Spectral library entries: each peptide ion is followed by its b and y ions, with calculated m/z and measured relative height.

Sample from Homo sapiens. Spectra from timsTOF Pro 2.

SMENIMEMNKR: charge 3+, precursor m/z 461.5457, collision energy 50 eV
mass=175.12;height=67 = y1+
mass=339.17;height=71 = y5++
mass=417.26;height=72 = y3+
mass=461.24;height=40 = y7++
mass=462.17;height=42 = b4+
mass=548.30;height=100 = y4+
mass=677.34;height=95 = y5+
mass=808.38;height=69 = y6+
mass=921.46;height=40 = y7+

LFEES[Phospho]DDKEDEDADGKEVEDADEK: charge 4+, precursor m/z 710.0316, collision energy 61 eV
mass=261.16;height=26 = b2+
mass=276.16;height=91 = y2+
mass=391.18;height=37 = y3+
mass=462.22;height=75 = y4+
mass=531.75;height=51 = y9++
mass=560.26;height=83 = y10++
mass=577.25;height=88 = y5+
mass=617.78;height=47 = y11++
mass=653.29;height=100 = y12++
mass=686.24;height=34 = b5+
mass=706.29;height=65 = y6+
mass=710.81;height=8 = y13++
mass=801.27;height=45 = b6+
mass=802.29;height=48 = b13++
mass=805.36;height=73 = y7+
mass=832.84;height=39 = y15++
mass=897.36;height=40 = y16++
mass=934.40;height=44 = y8+
mass=961.41;height=13 = y17++
mass=1018.92;height=13 = y18++
mass=1062.49;height=24 = y9+
mass=1076.44;height=33 = y19++
mass=1119.52;height=35 = y10+
mass=1188.45;height=6 = b20++
mass=1234.54;height=29 = y11+
mass=1305.58;height=19 = y12+
mass=1417.50;height=21 = b11+
mass=1420.61;height=21 = y13+
mass=1549.65;height=14 = y14+

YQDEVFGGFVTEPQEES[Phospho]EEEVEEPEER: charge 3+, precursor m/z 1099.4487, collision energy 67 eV
mass=175.12;height=3 = y1+
mass=292.13;height=33 = b2+
mass=304.16;height=20 = y2+
mass=330.15;height=3 = y5++
mass=407.16;height=13 = b3+
mass=433.20;height=5 = y3+
mass=444.21;height=4 = y7++
mass=508.73;height=6 = y8++
mass=530.26;height=100 = y4+
mass=536.20;height=17 = b4+
mass=573.25;height=3 = y9++
mass=635.27;height=14 = b5+
mass=637.77;height=6 = y10++
mass=659.30;height=44 = y5+
mass=721.27;height=4 = y11++
mass=782.34;height=9 = b6+
mass=785.79;height=3 = y12++
mass=788.34;height=51 = y6+
mass=839.36;height=4 = b7+
mass=850.31;height=3 = y13++
mass=887.41;height=19 = y7+
mass=896.38;height=6 = b8+
mass=914.34;height=7 = y14++
mass=962.87;height=39 = y15++
mass=1016.45;height=19 = y8+
mass=1027.39;height=6 = y16++
mass=1043.45;height=11 = b9+
mass=1077.92;height=7 = y17++
mass=1127.45;height=8 = y18++
mass=1142.52;height=8 = b10+
mass=1145.50;height=11 = y9+
mass=1200.98;height=2 = y19++
mass=1229.49;height=1 = y20++
mass=1243.56;height=7 = b11+
mass=1258.01;height=2 = y21++
mass=1274.54;height=4 = y10+
mass=1331.54;height=4 = y22++
mass=1372.61;height=13 = b12+
mass=1381.07;height=3 = y23++
mass=1441.54;height=4 = y11+
mass=1445.59;height=3 = y24++
mass=1469.66;height=2 = b13+
mass=1570.58;height=2 = y12+
mass=1597.72;height=2 = b14+
mass=1699.62;height=2 = y13+
mass=1726.76;height=3 = b15+
mass=1827.68;height=1 = y14+
mass=1855.80;height=2 = b16+
mass=1924.73;height=4 = y15+

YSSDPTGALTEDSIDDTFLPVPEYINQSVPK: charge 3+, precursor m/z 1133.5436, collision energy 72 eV
mass=244.17;height=35 = y2+
mass=251.10;height=43 = b2+
mass=338.13;height=73 = b3+
mass=343.23;height=53 = y3+
mass=453.16;height=73 = b4+
mass=550.21;height=20 = b5+
mass=558.32;height=57 = y5+
mass=587.81;height=85 = y10++
mass=637.34;height=35 = y11++
mass=651.26;height=100 = b6+
mass=672.37;height=41 = y6+
mass=685.87;height=64 = y12++
mass=708.28;height=37 = b7+
mass=742.41;height=41 = y13++
mass=779.32;height=65 = b8+
mass=785.45;height=18 = y7+
mass=892.40;height=49 = b9+
mass=923.98;height=72 = y16++
mass=948.51;height=49 = y8+
mass=993.45;height=41 = b10+
mass=1077.56;height=43 = y9+
mass=1122.49;height=31 = b11+
mass=1174.61;height=49 = y10+
mass=1273.68;height=7 = y11+
mass=1324.55;height=7 = b13+
mass=1370.73;height=75 = y12+
mass=1374.68;height=59 = y25++
mass=1437.64;height=42 = b14+
mass=1483.82;height=28 = y13+
mass=1552.66;height=17 = b15+
mass=1574.76;height=15 = y29++
mass=1630.88;height=10 = y14+
mass=1667.69;height=24 = b16+
mass=1768.74;height=35 = b17+
mass=1846.96;height=29 = y16+
mass=1915.81;height=19 = b18+

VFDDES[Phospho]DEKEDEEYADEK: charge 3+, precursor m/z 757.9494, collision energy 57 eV
mass=247.14;height=46 = b2+
mass=276.16;height=63 = y2+
mass=362.17;height=71 = b3+
mass=391.18;height=60 = y3+
mass=462.22;height=100 = y4+
mass=477.20;height=24 = b4+
mass=564.22;height=22 = y9++
mass=606.24;height=31 = b5+
mass=625.28;height=63 = y5+
mass=628.27;height=52 = y10++
mass=692.79;height=40 = y11++
mass=695.24;height=45 = b11++
mass=750.30;height=31 = y12++
mass=754.33;height=40 = y6+
mass=833.80;height=84 = y13++
mass=883.37;height=33 = y7+
mass=888.27;height=40 = b7+
mass=898.33;height=26 = y14++
mass=941.33;height=25 = b15++
mass=955.84;height=84 = y15++
mass=998.39;height=34 = y8+
mass=1013.35;height=97 = y16++
mass=1086.89;height=49 = y17++
mass=1127.44;height=14 = y9+
mass=1255.53;height=47 = y10+
mass=1274.45;height=21 = b10+
mass=1384.58;height=39 = y11+
mass=1499.60;height=52 = y12+
mass=1518.52;height=38 = b12+
mass=1666.60;height=7 = y13+

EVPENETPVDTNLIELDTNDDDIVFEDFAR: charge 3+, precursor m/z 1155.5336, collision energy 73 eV
mass=175.12;height=27 = y1+
mass=229.12;height=24 = b2+
mass=246.16;height=28 = y2+
mass=326.17;height=26 = b3+
mass=393.22;height=92 = y3+
mass=455.21;height=19 = b4+
mass=508.25;height=37 = y4+
mass=569.26;height=4 = b5+
mass=637.29;height=54 = y5+
mass=671.30;height=5 = y11++
mass=698.30;height=19 = b6+
mass=778.85;height=39 = y13++
mass=784.36;height=100 = y6+
mass=799.35;height=41 = b7+
mass=883.43;height=78 = y7+
mass=892.90;height=21 = y15++
mass=896.40;height=4 = b8+
mass=957.42;height=23 = y16++
mass=995.47;height=8 = b9+
mass=996.51;height=31 = y8+
mass=1013.97;height=26 = y17++
mass=1110.49;height=15 = b10+
mass=1111.54;height=19 = y9+
mass=1211.54;height=11 = b11+
mass=1226.57;height=31 = y10+
mass=1325.59;height=4 = b12+
mass=1333.63;height=23 = y23++
mass=1341.60;height=4 = y11+
mass=1384.15;height=25 = y24++
mass=1438.67;height=16 = b13+
mass=1455.64;height=23 = y12+
mass=1505.69;height=20 = y26++
mass=1551.75;height=23 = b14+
mass=1556.69;height=15 = y13+
mass=1618.74;height=19 = y28++
mass=1671.71;height=29 = y14+
mass=1680.80;height=4 = b15+
mass=1784.80;height=8 = y15+
mass=1793.88;height=17 = b16+
mass=1908.91;height=11 = b17+
mass=1913.84;height=13 = y16+

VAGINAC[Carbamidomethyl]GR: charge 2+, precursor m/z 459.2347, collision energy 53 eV
mass=171.11;height=6 = b2+
mass=175.12;height=48 = y1+
mass=228.13;height=42 = b3+
mass=232.14;height=67 = y2+
mass=392.17;height=52 = y3+
mass=463.21;height=53 = y4+
mass=577.25;height=78 = y5+
mass=690.34;height=31 = y6+
mass=743.35;height=7 = b8+
mass=747.36;height=100 = y7+
mass=818.39;height=17 = y8+

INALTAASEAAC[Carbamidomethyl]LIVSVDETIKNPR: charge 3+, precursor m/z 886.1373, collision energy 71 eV
mass=228.13;height=46 = b2+
mass=272.17;height=67 = y2+
mass=299.17;height=100 = b3+
mass=386.21;height=29 = y3+
mass=514.31;height=15 = y4+
mass=584.34;height=13 = b6+
mass=627.39;height=35 = y5+
mass=728.44;height=11 = y6+
mass=742.41;height=48 = b8+
mass=822.44;height=34 = y14++
mass=857.48;height=42 = y7+
mass=857.96;height=43 = y15++
mass=871.45;height=48 = b9+
mass=893.48;height=66 = y16++
mass=972.51;height=41 = y8+
mass=1037.04;height=42 = y19++
mass=1071.58;height=13 = y9+
mass=1072.55;height=20 = y20++
mass=1123.08;height=26 = y21++
mass=1158.61;height=26 = y10+
mass=1173.56;height=29 = b12+
mass=1179.62;height=26 = y22++
mass=1215.14;height=25 = y23++
mass=1257.68;height=45 = y11+
mass=1370.76;height=32 = y12+
mass=1483.85;height=28 = y13+
mass=1643.88;height=30 = y14+
mass=1714.92;height=22 = y15+
mass=1785.95;height=24 = y16+

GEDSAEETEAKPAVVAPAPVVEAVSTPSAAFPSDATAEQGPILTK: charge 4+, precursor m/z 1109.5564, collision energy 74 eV
mass=248.16;height=100 = y2+
mass=361.24;height=66 = y3+
mass=529.30;height=61 = y10++
mass=571.38;height=89 = y5+
mass=589.21;height=73 = b6+
mass=628.40;height=77 = y6+
mass=714.37;height=89 = y14++
mass=718.25;height=60 = b7+
mass=756.46;height=65 = y7+
mass=876.92;height=24 = b18++
mass=885.50;height=52 = y8+
mass=950.99;height=83 = y19++
mass=956.54;height=49 = y9+
mass=1001.51;height=64 = y20++
mass=1019.38;height=48 = b10+
mass=1045.03;height=12 = y21++
mass=1057.59;height=23 = y10+
mass=1128.63;height=34 = y11+
mass=1147.47;height=41 = b11+
mass=1174.09;height=69 = b24++
mass=1268.13;height=53 = b26++
mass=1330.68;height=25 = y13+
mass=1427.74;height=99 = y14+
mass=1513.70;height=14 = b15+
mass=1574.81;height=49 = y15+
mass=1584.74;height=31 = b16+
mass=1900.97;height=72 = y19+

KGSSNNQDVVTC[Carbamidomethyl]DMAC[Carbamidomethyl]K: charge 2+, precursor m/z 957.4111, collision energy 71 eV
mass=474.23;height=100 = b5+
mass=509.22;height=65 = y4+
mass=831.36;height=71 = b8+
mass=885.33;height=43 = y7+
mass=930.43;height=56 = b9+
mass=1198.49;height=22 = y10+
mass=1607.68;height=47 = b15+

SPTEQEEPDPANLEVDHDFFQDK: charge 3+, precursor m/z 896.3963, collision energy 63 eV
mass=286.14;height=58 = b3+
mass=415.18;height=57 = b4+
mass=526.23;height=23 = y8++
mass=537.27;height=58 = y4+
mass=543.24;height=68 = b5+
mass=672.28;height=76 = b6+
mass=684.34;height=30 = y5+
mass=799.36;height=64 = y6+
mass=801.33;height=10 = b7+
mass=837.89;height=60 = y14++
mass=895.41;height=72 = y15++
mass=936.42;height=26 = y7+
mass=943.93;height=27 = y16++
mass=944.91;height=100 = b17++
mass=1008.45;height=52 = y17++
mass=1013.41;height=25 = b9+
mass=1072.97;height=59 = y18++
mass=1150.52;height=26 = y9+
mass=1252.05;height=83 = y21++
mass=1279.56;height=52 = y10+
mass=1295.54;height=28 = b12+